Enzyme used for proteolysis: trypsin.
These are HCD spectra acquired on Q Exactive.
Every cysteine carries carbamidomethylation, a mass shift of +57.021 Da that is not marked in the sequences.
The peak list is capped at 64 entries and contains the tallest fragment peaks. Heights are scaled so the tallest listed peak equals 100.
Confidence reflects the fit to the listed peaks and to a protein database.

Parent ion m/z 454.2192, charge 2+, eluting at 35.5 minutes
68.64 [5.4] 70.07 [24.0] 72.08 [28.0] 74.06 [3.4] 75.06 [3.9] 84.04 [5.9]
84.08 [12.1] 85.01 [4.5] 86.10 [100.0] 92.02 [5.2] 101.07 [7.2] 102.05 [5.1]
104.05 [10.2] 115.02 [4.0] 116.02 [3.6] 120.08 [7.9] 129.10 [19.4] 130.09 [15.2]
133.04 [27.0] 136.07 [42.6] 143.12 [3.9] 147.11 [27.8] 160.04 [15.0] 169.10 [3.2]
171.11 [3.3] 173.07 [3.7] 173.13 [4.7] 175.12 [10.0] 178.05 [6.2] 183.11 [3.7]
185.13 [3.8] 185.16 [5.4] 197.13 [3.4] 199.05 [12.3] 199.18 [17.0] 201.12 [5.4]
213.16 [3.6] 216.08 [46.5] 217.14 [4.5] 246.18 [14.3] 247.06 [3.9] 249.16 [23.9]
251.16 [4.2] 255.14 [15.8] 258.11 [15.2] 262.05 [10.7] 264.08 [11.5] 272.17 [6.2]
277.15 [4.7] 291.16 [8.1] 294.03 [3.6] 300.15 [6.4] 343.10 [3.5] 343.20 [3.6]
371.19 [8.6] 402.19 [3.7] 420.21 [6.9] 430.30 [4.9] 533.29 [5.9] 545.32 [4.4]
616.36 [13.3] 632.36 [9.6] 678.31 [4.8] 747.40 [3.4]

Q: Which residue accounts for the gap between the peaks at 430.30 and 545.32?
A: The gap equals 115.02 and corresponds to aspartate (D), which has a residue mass of 115.03.

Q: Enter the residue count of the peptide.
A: 8 amino acid residues.

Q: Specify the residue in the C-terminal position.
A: Lysine, K.

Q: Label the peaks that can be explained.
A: [(147.11, "y1 +K"), (246.18, "y2 +V"), (430.30, "y4 +AL"), (545.32, "y5 +D"), (616.36, "y6 +A"), (747.40, "y7 +M"), (129.10, "y1-H2O"), (130.09, "y1-NH3"), (133.04, "a1"), (264.08, "a2"), (258.11, "internal-ADA"), (300.15, "internal-DAL"), (371.19, "internal-ADAL"), (72.08, "imm(V)"), (84.08, "imm(K-NH3)"), (86.10, "imm(L/I)"), (104.05, "imm(M)")]

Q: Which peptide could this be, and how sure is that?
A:
1. CMADALVK (99%)

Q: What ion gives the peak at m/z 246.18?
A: The peak at m/z 246.18 belongs to y2, i.e. the last 2 residues (VK), charge 1+.

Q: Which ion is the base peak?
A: That's imm(L/I) at m/z 86.10, in other words the immonium ion of leucine or isoleucine.

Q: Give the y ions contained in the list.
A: y1, y2, y4, y5, y6 and y7.